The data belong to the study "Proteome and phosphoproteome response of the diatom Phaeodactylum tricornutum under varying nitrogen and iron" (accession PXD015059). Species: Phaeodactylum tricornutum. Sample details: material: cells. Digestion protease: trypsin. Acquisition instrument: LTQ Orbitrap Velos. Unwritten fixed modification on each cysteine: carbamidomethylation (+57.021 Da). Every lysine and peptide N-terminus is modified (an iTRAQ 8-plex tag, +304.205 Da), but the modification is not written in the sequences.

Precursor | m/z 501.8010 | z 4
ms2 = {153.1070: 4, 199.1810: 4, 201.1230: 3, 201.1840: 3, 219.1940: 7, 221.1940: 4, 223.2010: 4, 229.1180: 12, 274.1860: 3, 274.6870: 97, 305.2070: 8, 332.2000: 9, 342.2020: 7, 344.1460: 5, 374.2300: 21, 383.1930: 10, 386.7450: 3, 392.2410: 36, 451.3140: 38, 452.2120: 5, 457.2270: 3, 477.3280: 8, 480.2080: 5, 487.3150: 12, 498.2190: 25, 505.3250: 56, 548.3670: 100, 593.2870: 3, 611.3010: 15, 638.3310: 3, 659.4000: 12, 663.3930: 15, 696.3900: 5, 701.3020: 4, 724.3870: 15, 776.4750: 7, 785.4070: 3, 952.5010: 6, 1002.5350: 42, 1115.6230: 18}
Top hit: SLPGLDDLLLDPK (firm, 99%)
Mods: only the fixed ones | Molecular formula: C77[13C]14H154N20[15N]2O27 | Monoisotopic mass: 2003.1764 Da | Error: -0.8 ppm | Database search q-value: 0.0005 | Protein match: phosphoenolpyruvate carboxykinase (ATP) (ptpepck, F1SXA3)
Ion assignments: 451.3140 (y1); 548.3670 (y2); 274.6870 (y2++); 663.3930 (y3); 332.2000 (y3++); 776.4750 (y4); 392.2410 (b1); 505.3250 (b2); 659.4000 (b4); 1002.5350 (b7); 1115.6230 (b8); 487.3150 (b2-H2O); 477.3280 (a2); 201.1230 (int. LD-CO); 229.1180 (int. LD); 342.2020 (int. DLL); 457.2270 (int. LDDL); 498.2190 (int. PGLDD); 611.3010 (int. PGLDDL)